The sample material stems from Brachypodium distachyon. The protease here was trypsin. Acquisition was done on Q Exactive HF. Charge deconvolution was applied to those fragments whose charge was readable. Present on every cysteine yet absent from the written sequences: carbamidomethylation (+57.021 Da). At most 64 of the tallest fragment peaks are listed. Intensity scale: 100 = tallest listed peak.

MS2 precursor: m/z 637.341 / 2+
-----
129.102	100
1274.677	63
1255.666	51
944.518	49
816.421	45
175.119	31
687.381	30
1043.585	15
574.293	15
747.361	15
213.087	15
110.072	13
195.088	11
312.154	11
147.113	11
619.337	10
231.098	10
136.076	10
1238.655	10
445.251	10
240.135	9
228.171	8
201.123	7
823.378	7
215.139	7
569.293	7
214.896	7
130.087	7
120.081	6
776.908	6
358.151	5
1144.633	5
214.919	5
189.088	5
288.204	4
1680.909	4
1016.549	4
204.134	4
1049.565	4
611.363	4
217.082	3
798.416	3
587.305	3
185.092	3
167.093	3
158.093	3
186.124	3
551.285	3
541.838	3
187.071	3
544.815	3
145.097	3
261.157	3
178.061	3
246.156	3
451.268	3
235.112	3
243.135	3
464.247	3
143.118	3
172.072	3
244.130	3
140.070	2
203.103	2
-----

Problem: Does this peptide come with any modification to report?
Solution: No modifications to list.

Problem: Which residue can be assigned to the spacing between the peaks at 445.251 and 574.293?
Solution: Subtraction gives 129.042, which matches the residue mass of glutamate (E) (129.043).

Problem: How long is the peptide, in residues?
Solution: The peptide is 11 residues long.

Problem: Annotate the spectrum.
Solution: 175.12: y(1) | 246.16: y(2) | 445.25: y(4) | 574.29: y(5) | 687.38: y(6) | 816.42: y(7) | 944.52: y(8) | 1043.59: y(9) | 1144.63: y(10) | 231.10: b(2) | 587.31: b(5) | 158.09: y(1)-NH3 | 798.42: y(7)-H2O | 464.25: y(8)-NH3++ | 213.09: b(2)-H2O | 312.15: b(3)-H2O | 569.29: b(5)-H2O | 203.10: a(2)

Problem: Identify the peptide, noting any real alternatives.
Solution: ETVKELEQAAR (prob. 0.99)

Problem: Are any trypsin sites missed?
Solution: 1: after K4.

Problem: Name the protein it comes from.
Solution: Uncharacterized protein (LOC100846375, I1IWF2), residues 412 to 422 (other genes whose proteins hold it: 1).

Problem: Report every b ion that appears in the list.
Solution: b2 and b5.